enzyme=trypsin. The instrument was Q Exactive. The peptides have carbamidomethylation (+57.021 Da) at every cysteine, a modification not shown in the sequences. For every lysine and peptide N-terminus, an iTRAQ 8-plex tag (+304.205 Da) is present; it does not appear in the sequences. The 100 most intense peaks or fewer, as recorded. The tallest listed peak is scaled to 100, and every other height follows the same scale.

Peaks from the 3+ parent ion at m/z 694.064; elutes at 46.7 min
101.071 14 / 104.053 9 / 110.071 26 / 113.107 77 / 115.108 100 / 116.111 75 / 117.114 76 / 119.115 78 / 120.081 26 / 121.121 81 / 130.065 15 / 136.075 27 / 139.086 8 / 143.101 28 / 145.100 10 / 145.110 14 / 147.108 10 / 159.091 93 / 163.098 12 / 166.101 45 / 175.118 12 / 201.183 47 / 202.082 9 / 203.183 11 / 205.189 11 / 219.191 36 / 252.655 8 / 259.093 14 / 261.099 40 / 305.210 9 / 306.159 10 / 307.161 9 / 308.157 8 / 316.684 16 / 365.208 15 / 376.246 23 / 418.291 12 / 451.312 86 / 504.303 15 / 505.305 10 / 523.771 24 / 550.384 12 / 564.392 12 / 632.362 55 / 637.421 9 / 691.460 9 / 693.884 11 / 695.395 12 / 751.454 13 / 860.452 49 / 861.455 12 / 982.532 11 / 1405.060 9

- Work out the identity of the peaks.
  451.312 → y1 +K
550.384 → y2 +V
751.454 → y4 +NS
376.246 → b1 +A
504.303 → b2 +Q
632.362 → b3 +Q
860.452 → b5 +PM
202.082 → int NS
101.071 → Q immonium
104.053 → M immonium
159.091 → W immonium
305.210 → intact tag
113.107 → tag reporter
115.108 → tag reporter
116.111 → tag reporter
117.114 → tag reporter
119.115 → tag reporter
121.121 → tag reporter
505.305 → b2 isotope
861.455 → b5 isotope

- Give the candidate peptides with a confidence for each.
  1) AQQPMWIGLNSVK (99%)

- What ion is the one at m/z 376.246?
  Identity of m/z 376.246: b1 - the first residue (A), charge 1+.

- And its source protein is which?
  Mannose receptor c type 1 (MRC1, A0A068JF58), residues 1130 to 1142.